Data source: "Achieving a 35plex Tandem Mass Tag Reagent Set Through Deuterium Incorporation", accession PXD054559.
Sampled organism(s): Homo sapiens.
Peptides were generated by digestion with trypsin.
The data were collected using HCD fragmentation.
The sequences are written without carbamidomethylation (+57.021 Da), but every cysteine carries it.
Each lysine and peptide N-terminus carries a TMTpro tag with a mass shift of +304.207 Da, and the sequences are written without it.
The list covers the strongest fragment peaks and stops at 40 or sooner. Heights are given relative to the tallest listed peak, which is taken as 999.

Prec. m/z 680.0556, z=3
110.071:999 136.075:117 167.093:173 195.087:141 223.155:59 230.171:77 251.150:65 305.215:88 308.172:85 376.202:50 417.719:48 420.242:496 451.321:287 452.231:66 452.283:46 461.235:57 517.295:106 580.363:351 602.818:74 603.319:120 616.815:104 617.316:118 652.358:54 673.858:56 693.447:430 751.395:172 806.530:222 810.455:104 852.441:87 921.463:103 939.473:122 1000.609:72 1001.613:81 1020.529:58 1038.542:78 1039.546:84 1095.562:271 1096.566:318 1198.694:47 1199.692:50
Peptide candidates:
- DPYATSVGHLIEK (0.99)
Molecular formula: C80[13C]14H150N18[15N]4O27
Error: +2.8 ppm
Intensity explained: 87%
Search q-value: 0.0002
Taxon: Homo sapiens
Measured neutral mass: 2037.145 Da
Residues the ladder does not order: Y3-A4
Fragment matches:
451.321: y1
580.363: y2
693.447: y3
806.530: y4
1000.609: y6
420.242: b1
517.295: b2
751.395: b4
852.441: b5
939.473: b6
1038.542: b7
1095.562: b8
616.815: b9²⁺
921.463: b6-H2O
1020.529: b7-H2O
652.358: a3
167.093: int. GH-CO
195.087: int. GH
223.155: int. HL-CO
251.150: int. HL
308.172: int. GHL
110.071: Imm-H
136.075: Imm-Y
305.215: tag ion
617.316: b9²⁺+i
1001.613: y6+i
1039.546: b7+i
1096.566: b8+i